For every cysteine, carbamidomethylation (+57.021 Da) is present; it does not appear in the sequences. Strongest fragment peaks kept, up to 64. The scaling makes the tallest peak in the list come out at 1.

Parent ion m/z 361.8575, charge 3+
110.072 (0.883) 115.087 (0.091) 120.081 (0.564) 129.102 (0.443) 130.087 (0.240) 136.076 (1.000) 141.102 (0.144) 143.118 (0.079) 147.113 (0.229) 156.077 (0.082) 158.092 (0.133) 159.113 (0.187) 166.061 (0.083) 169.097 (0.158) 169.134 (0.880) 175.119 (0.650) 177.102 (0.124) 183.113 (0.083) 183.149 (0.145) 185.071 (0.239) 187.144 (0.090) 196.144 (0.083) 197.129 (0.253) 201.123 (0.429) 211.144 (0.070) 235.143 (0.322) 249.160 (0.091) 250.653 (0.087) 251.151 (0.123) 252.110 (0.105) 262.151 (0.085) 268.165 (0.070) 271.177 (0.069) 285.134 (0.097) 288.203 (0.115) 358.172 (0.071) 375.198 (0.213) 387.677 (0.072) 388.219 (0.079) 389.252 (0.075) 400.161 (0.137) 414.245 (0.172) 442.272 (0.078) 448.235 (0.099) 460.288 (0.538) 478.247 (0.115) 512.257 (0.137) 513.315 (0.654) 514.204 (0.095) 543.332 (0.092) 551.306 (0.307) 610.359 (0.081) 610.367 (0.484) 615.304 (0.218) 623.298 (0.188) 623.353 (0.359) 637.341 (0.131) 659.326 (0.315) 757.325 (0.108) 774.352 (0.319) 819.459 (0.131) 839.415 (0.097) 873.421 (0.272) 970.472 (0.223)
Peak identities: imm H 110.072 | imm F 120.081 | y1-H2O 129.102 | y1-NH3 130.087 | y1 147.113 | a2 183.149 | b2 211.144 | y3-NH3 358.172 | y3 375.198 | y6 2+ 387.677 | int. DFH 400.161 | y4 512.257 | int. DFHN 514.204 | y5 659.326 | y6-NH3 757.325 | y6 774.352 | y7 873.421 | y8 970.472
Rank 1: IPVDFHNNK
Posterior probability: 99%
Modifications: none
Error: -0.2 ppm
Share of listed intensity explained: 32%
Cleavages seen: 7 of 8
Neutral mass: 1082.551 Da
Stretches of unproven order: none

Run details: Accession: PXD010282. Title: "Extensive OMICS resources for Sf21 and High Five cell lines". Species listed for the study: Spodoptera frugiperda and Trichoplusia ni. Sample details: strain: Sf21; material: cells; extract: tryptic peptides, high pH reversed-phase prefractionated; method: MaxQuant Andromeda peak list, HCD FTMS. Enzymatic digestion was performed using trypsin. Where isotope peaks gave a fragment's charge, it was converted to its singly charged m/z.